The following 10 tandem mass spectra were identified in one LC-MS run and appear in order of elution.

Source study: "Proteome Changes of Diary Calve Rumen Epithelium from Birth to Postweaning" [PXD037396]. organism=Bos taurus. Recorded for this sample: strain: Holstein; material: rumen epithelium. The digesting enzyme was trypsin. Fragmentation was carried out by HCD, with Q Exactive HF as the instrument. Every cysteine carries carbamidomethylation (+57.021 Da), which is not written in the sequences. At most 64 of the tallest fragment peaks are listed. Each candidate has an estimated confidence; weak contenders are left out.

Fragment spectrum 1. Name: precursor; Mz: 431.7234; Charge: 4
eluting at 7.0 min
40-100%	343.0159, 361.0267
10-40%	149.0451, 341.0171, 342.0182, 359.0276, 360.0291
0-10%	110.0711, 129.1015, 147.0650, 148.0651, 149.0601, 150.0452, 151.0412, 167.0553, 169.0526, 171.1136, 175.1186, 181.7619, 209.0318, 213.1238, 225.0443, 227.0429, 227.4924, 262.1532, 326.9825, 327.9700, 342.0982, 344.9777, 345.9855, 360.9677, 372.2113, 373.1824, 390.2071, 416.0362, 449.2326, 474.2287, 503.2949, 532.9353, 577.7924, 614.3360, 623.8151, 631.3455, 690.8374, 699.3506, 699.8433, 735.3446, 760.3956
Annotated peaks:
- 110.07: imm. H
- 175.12: y1
- 213.12: b2-NH3
- 262.15: y2
- 373.18: y3-NH3
- 390.21: y3
- 449.23: y7^2+
- 474.23: b8-NH3^2+
- 503.29: y4
- 577.79: y9^2+
- 614.34: y5-NH3
- 631.35: y5
- 690.84: y11-NH3^2+
- 699.35: y11^2+
- 760.40: y6
Candidates, best first:
* KTPNEKEHEQIQSR - probable

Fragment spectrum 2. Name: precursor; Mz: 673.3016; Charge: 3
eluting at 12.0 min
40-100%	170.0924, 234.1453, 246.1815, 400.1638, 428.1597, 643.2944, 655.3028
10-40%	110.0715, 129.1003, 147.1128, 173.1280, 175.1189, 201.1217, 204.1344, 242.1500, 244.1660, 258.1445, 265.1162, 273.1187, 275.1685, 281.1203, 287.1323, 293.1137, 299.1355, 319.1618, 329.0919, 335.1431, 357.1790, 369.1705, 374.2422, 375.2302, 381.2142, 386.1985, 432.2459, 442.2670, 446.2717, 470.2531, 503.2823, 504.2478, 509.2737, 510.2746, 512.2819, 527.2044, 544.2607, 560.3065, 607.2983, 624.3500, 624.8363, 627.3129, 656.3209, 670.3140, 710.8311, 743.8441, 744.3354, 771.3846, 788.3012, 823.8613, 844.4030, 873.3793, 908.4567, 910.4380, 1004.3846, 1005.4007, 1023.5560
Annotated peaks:
- 110.07: imm. H
- 175.12: y1
- 265.12: y4-NH3^2+
- 273.12: b3
- 386.20: y6^2+
- 643.29: y5
- 670.31: y11^2+
- 743.84: y12^2+
- 771.38: y6
- 823.86: y13^2+
- 873.38: y14^2+
- 908.46: y7
Candidates, best first:
* SGQVCFSTQDHKPCNPR - secure

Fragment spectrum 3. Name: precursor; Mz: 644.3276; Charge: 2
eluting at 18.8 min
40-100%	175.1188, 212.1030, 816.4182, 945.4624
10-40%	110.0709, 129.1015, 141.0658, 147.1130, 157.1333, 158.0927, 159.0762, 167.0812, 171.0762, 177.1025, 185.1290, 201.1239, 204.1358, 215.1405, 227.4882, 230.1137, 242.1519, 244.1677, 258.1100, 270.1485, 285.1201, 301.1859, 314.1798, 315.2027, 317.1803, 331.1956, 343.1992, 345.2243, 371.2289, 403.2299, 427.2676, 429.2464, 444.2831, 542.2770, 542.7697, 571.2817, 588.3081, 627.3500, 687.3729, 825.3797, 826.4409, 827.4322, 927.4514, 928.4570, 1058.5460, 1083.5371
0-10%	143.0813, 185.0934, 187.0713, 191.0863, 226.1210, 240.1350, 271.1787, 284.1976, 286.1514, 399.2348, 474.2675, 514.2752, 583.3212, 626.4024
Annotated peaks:
- 129.10: y1-H2O
- 141.07: b2-H2O
- 147.11: y1
- 159.08: b2
- 212.10: b3-H2O
- 230.11: b3
- 315.20: a4
- 343.20: b4
- 474.27: y4
- 571.28: y5-NH3
- 588.31: y5
- 687.37: y6
- 816.42: y7
- 927.45: y8-H2O
- 928.46: y8-H2O isotope
- 945.46: y8
- 1058.55: y9
Candidates, best first:
* ASAIEEVNNNVK - secure

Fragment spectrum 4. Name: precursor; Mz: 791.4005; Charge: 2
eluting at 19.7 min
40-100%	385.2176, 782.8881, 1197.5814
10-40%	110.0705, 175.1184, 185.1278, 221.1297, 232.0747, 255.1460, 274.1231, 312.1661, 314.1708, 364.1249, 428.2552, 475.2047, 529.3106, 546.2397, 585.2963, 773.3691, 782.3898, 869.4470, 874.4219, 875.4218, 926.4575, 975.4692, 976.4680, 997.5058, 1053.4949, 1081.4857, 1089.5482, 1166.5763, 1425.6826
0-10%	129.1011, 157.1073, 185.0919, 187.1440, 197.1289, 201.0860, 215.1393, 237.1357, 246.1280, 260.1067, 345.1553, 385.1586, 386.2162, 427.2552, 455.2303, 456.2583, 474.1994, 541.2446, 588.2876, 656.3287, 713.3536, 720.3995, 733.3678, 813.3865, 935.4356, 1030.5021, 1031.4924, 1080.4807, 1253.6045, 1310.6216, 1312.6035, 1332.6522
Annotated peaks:
- 157.11: y1-H2O
- 175.12: y1
- 201.09: internal AE
- 255.15: y2-NH3
- 312.17: y3-NH3
- 385.22: b3
- 455.23: y10-NH3^2+
- 456.26: b4
- 529.31: y5
- 585.30: b5
- 656.33: b6
- 713.35: b7
- 782.39: p-H2O^2+
- 782.89: p-NH3^2+
- 869.45: y9
- 926.46: y10
- 997.51: y11
- 1053.49: b11
- 1166.58: b12
- 1197.58: y13
- 1253.60: b13
- 1310.62: b14
- 1312.60: y14
- 1425.68: y15
Candidates, best first:
* RLDAEAGPGGELSGPR - secure

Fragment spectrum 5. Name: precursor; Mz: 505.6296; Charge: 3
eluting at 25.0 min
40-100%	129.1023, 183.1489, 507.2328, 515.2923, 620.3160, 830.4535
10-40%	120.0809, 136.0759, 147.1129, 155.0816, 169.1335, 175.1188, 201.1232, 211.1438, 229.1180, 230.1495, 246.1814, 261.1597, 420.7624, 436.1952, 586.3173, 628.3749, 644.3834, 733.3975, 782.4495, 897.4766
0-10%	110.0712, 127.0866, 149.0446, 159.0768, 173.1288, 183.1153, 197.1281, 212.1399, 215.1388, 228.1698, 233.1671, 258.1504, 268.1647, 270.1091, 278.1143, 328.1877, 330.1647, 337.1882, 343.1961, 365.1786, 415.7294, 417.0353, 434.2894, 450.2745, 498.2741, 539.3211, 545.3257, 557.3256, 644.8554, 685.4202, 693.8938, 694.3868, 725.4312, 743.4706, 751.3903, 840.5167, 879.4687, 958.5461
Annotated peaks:
- 175.12: y1
- 211.14: b2-NH3
- 228.17: b2
- 328.19: internal VDL
- 330.16: internal DLT
- 343.20: b3
- 415.73: y7^2+
- 436.20: y3
- 507.23: y4
- 539.32: b5-H2O
- 557.33: b5
- 620.32: y5
- 685.42: b6
- 693.89: y12^2+
- 733.40: y6
- 830.45: y7
- 958.55: y8
Candidates, best first:
* KVDLTKPLIATCR - secure

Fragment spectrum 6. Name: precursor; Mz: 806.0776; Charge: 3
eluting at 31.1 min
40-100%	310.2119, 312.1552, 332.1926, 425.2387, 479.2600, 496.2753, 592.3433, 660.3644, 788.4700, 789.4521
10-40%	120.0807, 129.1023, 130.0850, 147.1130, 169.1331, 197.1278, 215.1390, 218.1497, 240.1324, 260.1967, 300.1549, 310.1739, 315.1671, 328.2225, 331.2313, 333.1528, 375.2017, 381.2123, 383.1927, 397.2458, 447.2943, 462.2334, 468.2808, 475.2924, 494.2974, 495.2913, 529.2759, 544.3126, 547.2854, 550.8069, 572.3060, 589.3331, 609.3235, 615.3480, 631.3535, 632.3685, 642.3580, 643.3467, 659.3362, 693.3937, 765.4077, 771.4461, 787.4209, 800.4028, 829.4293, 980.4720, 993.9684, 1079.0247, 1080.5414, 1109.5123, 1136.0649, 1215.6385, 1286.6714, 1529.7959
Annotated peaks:
- 120.08: b2-H2O^2+
- 129.10: y1-H2O
- 130.09: y1-NH3
- 147.11: y1
- 240.13: b2-NH3
- 260.20: y2
- 331.23: y3
- 550.81: y10^2+
- 765.41: y15^2+
- 800.40: p-NH3^3+
- 829.43: y16^2+
- 993.97: b18^2+
- 1079.02: b20^2+
- 1080.54: y20^2+
- 1136.06: y21-NH3^2+
- 1215.64: y11
- 1286.67: y12
- 1529.80: y15
Candidates, best first:
* KQCQTLQGSVADAEQRGEVALK - probable

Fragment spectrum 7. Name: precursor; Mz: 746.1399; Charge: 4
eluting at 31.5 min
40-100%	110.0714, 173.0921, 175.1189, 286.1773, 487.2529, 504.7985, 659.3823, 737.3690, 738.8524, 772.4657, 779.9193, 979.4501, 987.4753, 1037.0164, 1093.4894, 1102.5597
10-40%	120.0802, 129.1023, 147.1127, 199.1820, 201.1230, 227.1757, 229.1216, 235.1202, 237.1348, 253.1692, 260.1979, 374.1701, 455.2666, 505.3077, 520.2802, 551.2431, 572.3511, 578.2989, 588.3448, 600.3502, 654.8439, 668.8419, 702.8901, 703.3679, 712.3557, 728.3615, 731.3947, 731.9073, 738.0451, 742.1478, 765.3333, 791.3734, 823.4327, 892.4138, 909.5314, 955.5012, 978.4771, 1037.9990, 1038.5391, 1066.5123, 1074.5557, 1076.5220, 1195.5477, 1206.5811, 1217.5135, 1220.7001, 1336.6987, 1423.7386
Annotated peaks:
- 110.07: imm. H
- 120.08: imm. F
- 175.12: y1
- 235.12: internal PH
- 237.13: internal VH
- 253.17: b2-NH3
- 455.27: y8^2+
- 504.80: y9^2+
- 520.28: y15^3+
- 551.24: internal PGPSPD
- 588.34: y5
- 659.38: y6
- 668.84: b12^2+
- 702.89: y13^2+
- 712.36: b13^2+
- 731.39: y14^2+
- 737.37: b21^3+
- 772.47: y7
- 779.92: y15^2+
- 823.43: y16^2+
- 909.53: y8
- 955.50: b9
- 978.48: b19-H2O^2+
- 987.48: b19^2+
- 1037.02: b20^2+
- 1102.56: b10
Candidates, best first:
* LRPQSAQSSFPHSPGPSPDVHLATLAQR - probable
Likely interfering peptide: TALINSTGEEVAMR, 2+, precursor 746.38. Ions: b2 173.09, b3 286.18, y7 791.37, y8 892.41, y9 979.45, y10 1093.49, y11 1206.58

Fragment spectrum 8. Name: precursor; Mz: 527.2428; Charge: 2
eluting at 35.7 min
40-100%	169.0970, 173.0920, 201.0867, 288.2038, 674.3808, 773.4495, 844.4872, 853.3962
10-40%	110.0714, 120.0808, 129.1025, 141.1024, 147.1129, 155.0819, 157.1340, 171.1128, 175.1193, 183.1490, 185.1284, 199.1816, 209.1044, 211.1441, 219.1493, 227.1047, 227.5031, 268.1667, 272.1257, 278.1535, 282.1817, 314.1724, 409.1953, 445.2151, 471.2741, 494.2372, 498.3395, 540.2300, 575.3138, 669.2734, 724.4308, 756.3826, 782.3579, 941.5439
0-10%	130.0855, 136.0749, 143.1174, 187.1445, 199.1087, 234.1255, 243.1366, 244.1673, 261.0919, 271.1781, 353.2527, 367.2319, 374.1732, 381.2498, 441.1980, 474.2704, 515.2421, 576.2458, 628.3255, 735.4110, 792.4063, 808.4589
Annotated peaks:
- 129.10: y1-H2O
- 130.09: y1-NH3
- 147.11: y1
- 173.09: a2
- 201.09: b2
- 272.13: b3
- 278.15: y2
- 314.17: internal EAL
- 374.17: internal LEM
- 409.20: y3
- 540.23: y4
- 669.27: y5
- 782.36: y6
- 853.40: y7
Candidates, best first:
* AEALEMMMK - secure
Likely interfering peptide: LPAVVTADLR, 2+, precursor 527.82. Ions: y1 175.12, b2 211.14, b3 282.18, y2 288.20, b4 381.25, y5 575.31, y6 674.38, y7 773.45, y8 844.49, y9 941.54

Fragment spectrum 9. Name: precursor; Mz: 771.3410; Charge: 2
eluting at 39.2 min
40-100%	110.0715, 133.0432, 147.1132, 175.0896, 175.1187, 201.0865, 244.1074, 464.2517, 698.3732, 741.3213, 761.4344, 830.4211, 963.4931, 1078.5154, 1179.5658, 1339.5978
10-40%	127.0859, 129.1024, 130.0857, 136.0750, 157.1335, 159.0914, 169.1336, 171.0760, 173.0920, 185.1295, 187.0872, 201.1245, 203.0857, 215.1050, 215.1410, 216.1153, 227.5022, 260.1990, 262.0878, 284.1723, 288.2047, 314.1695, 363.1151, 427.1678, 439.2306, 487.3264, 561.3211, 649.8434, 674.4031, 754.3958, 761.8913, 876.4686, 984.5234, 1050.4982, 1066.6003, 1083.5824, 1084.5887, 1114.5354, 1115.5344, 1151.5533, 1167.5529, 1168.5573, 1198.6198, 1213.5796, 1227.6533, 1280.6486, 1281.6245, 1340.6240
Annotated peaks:
- 133.04: imm. C(cam)
- 175.09: a2
- 175.12: y1
- 203.09: b2
- 288.20: y2
- 363.12: b3
- 561.32: y4
- 674.40: y5
- 761.43: y6
- 876.47: y7
- 963.49: y8
- 1078.52: y9
- 1179.57: y10
- 1339.60: y11
Candidates, best first:
* AMCTDSDSLCLLR - secure

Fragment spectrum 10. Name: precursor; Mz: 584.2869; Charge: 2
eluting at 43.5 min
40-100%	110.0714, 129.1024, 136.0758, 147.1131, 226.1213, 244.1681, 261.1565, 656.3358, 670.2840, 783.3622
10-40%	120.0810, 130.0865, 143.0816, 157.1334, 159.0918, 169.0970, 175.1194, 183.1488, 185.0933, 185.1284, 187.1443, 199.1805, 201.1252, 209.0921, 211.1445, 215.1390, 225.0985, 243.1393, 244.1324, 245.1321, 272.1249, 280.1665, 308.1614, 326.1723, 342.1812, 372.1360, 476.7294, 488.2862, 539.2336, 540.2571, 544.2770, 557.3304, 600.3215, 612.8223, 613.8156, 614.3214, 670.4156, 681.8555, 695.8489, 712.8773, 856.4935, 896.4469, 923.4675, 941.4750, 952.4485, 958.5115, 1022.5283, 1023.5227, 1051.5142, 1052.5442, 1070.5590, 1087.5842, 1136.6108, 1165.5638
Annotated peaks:
- 120.08: imm. F
- 143.08: b2
- 175.12: y1
- 244.13: a3
- 272.12: b3
- 539.23: y4
- 540.26: y9-NH3^2+
- 670.28: y5
- 783.36: y6
- 896.45: y7
Candidates, best first:
* AAELLMGCFR - secure